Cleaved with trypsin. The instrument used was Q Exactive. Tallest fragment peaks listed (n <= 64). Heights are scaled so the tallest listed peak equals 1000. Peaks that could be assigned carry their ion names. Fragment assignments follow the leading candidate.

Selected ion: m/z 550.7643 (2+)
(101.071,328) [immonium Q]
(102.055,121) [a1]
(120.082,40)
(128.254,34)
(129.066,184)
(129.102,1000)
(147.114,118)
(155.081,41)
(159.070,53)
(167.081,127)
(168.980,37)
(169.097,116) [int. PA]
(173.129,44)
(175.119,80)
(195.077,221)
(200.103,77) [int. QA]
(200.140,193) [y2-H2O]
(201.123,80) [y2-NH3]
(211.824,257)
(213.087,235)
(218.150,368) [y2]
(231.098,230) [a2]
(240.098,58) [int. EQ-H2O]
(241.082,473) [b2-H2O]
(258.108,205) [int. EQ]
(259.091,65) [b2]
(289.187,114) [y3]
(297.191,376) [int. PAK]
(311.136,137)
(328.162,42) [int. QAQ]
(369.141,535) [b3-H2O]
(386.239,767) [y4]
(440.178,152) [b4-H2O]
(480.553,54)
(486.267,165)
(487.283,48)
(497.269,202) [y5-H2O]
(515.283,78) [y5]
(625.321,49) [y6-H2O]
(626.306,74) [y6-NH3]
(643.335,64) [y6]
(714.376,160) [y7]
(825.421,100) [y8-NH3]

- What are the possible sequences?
  - EEQAQEPAKA (confidence 99%)

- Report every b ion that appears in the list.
  b2.

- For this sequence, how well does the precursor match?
  Error -0.5 ppm vs. calculated m/z 550.7646.